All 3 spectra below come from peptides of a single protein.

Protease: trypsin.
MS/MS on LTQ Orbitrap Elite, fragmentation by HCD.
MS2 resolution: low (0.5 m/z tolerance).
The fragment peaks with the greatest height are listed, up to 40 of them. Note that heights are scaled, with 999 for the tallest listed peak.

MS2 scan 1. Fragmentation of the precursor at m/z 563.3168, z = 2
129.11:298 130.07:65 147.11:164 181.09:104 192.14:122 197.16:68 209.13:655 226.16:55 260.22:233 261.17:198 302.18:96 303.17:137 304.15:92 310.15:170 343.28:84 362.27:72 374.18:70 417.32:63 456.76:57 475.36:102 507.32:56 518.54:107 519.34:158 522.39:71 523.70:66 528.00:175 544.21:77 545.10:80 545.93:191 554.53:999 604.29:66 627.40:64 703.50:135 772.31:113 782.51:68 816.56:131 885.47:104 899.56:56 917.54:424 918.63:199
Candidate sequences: {"AHTIVELTNK": 0.99}
Peak labels: y1-H2O = 129.11, y1 = 147.11, a2 = 181.09, b2-NH3 = 192.14, b2 = 209.13, y2 = 261.17, y5(2+) = 303.17, b3 = 310.15, y6-H2O(2+) = 343.28, y3 = 362.27, y4 = 475.36, b5 = 522.39, y9(2+) = 528.00, prec-H2O(2+) = 554.53, y5 = 604.29, y6 = 703.50, y7 = 816.56, y8-H2O = 899.56, y8 = 917.54, y8 isotope = 918.63

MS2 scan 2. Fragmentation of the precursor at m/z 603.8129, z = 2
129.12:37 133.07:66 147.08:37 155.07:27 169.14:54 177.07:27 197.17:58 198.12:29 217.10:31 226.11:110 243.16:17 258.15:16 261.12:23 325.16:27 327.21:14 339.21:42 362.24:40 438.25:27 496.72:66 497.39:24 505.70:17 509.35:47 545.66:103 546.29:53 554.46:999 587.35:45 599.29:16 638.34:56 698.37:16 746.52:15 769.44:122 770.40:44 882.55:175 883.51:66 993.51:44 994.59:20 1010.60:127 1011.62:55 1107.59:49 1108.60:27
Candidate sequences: {"VPQLMEFSQK": 0.99}
Peak labels: y1-H2O = 129.12, y1 = 147.08, a2 = 169.14, b2 = 197.17, y2-NH3 = 258.15, b3 = 325.16, y3 = 362.24, b4 = 438.25, y4 = 509.35, y9-H2O(2+) or y9-NH3(2+) = 545.66, y9(2+) = 554.46, y5 = 638.34, b6 = 698.37, y6 = 769.44, y6 isotope = 770.40, y7 = 882.55, y7 isotope = 883.51, y8-NH3 = 993.51, y8-NH3 isotope = 994.59, y8 = 1010.60, y8 isotope = 1011.62, y9 = 1107.59, y9 isotope = 1108.60

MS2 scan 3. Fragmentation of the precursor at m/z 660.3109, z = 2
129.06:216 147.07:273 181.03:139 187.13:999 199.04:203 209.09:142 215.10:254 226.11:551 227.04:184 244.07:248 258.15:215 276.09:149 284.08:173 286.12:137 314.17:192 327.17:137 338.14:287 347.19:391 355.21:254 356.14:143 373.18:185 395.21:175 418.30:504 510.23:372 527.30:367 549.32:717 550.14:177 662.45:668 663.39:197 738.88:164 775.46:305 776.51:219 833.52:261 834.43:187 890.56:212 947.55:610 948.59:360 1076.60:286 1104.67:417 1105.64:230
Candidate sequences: {"ENEGDLLMAAEK": 0.99}
Peak labels: y1-H2O = 129.06, y1 = 147.07, b2-H2O = 226.11, b2 = 244.07, y2-H2O = 258.15, y2 = 276.09, y3 = 347.19, b3-H2O = 355.21, b3 = 373.18, y4 = 418.30, b5-H2O = 527.30, y5 = 549.32, y5 isotope = 550.14, y6 = 662.45, y6 isotope = 663.39, y7 = 775.46, y8 = 890.56, y9 = 947.55, y9 isotope = 948.59, y10 = 1076.60

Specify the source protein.
Riboflavin biosynthesis protein RibBA (ribBA, B8I3K8, Ruminiclostridium cellulolyticum).

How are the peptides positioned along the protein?
ENEGDLLMAAEK (28-39), AHTIVELTNK (104-113), VPQLMEFSQK (174-183).

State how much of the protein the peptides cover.
The peptides cover 32 of the 420 residues, i.e. 8%.